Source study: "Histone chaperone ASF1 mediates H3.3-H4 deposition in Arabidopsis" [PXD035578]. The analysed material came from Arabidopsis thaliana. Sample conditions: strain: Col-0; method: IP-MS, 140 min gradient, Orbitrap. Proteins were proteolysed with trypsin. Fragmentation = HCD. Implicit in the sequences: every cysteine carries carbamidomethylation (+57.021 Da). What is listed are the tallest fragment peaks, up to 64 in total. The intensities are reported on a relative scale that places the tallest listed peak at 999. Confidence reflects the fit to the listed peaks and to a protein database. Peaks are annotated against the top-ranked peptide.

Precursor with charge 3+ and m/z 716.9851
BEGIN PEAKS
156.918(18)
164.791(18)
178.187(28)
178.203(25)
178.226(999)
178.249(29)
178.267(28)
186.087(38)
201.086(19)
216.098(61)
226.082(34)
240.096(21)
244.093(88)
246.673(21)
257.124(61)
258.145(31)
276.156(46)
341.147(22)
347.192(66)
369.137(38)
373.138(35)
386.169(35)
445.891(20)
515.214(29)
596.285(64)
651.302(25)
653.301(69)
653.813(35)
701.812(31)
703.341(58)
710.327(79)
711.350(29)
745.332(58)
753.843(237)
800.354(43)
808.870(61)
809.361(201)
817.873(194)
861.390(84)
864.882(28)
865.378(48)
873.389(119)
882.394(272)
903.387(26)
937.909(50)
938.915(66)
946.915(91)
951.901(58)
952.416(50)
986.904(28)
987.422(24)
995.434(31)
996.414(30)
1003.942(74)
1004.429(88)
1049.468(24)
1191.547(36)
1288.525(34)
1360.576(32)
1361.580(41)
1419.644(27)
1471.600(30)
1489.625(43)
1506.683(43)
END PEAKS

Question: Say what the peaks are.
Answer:
  186.087 AN internal
  201.086 EA internal
  216.098 QS internal
  226.082 NE-H2O internal
  240.096 b3-NH3
  244.093 NE internal
  257.124 b3
  258.145 y2-H2O
  276.156 y2
  347.192 y3
  369.137 b4-NH3
  373.138 NEE internal
  386.169 b4
  515.214 b5
  596.285 y12^2+
  653.301 y13^2+
  701.812 y14-NH3^2+
  710.327 y14^2+
  745.332 y15-NH3^2+
  753.843 y15^2+
  808.870 y16-H2O^2+
  809.361 y16-NH3^2+
  817.873 y16^2+
  861.390 y9
  873.389 y17-H2O^2+
  882.394 y17^2+
  937.909 y18-H2O^2+
  946.915 y18^2+
  995.434 y19-NH3^2+
  1003.942 y19^2+
  1191.547 y12
  1419.644 y14
  1506.683 y15

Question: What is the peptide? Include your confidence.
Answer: AANEEQSNNSSRPSGSGEAEK - confident, 99%

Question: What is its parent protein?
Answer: Lysine-specific demethylase JMJ27 (JMJ27, Q8VYB9), residues 618 to 638 (not unique: other genes encoding it, 4).

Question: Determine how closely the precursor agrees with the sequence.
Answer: The error is +0.9 ppm relative to the theoretical m/z of 716.9845.